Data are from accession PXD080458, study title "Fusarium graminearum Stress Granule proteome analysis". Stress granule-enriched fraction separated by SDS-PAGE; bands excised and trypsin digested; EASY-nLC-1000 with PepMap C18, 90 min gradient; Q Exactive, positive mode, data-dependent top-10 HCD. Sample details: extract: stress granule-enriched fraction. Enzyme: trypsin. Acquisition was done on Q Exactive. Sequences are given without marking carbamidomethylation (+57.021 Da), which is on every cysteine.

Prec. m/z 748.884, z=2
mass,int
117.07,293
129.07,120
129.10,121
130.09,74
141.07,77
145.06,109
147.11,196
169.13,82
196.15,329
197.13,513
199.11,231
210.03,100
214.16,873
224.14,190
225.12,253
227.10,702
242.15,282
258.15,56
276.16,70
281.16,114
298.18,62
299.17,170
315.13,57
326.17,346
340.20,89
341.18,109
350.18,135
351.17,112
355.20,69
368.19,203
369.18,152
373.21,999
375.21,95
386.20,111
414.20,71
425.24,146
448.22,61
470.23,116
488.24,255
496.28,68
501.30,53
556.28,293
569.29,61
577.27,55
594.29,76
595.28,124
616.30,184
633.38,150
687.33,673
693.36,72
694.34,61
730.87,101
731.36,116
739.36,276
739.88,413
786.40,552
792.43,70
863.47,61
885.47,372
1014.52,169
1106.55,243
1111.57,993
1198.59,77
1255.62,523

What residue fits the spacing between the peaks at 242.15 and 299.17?
Gap of 57.02 observed, consistent with residue mass 57.02 for glycine (G).

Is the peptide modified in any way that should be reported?
No reportable modification.

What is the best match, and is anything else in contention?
{"QLGSPEVVAQDPEK": "very strong, 99%"}

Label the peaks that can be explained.
* 117.07 = GS-CO internal
* 129.10 = y1-H2O
* 130.09 = y1-NH3
* 145.06 = GS internal
* 147.11 = y1
* 199.11 = PE-CO internal
* 214.16 = a2
* 224.14 = b2-H2O
* 225.12 = b2-NH3
* 227.10 = PE internal
* 242.15 = b2
* 258.15 = y2-H2O
* 276.16 = y2
* 281.16 = b3-H2O
* 299.17 = b3
* 315.13 = AQD internal
* 326.17 = PEV internal
* 355.20 = y3-H2O
* 368.19 = b4-H2O
* 369.18 = b4-NH3
* 373.21 = y3
* 386.20 = b4
* 414.20 = VAQD internal
* 425.24 = PEVV internal
* 470.23 = y4-H2O
* 488.24 = y4
* 496.28 = PEVVA internal
* 556.28 = y10 2+
* 594.29 = b6-H2O
* 595.28 = b6-NH3
* 616.30 = y5
* 687.33 = y6
* 693.36 = b7-H2O
* 694.34 = b7-NH3
* 739.88 = p-H2O 2+
* 786.40 = y7
* 792.43 = b8-H2O
* 863.47 = b9-H2O
* 885.47 = y8
* 1014.52 = y9
* 1106.55 = b11-H2O
* 1111.57 = y10
* 1198.59 = y11
* 1255.62 = y12

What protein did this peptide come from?
Coatomer subunit alpha (FUG_LOCUS562621, A0A4U9ET50, Gibberella zeae), residues 1067 to 1080.

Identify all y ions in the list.
y1, y2, y3, y4, y5, y6, y7, y8, y9, y10, y11 and y12.

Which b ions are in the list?
b2, b3 and b4.

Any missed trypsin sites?
No.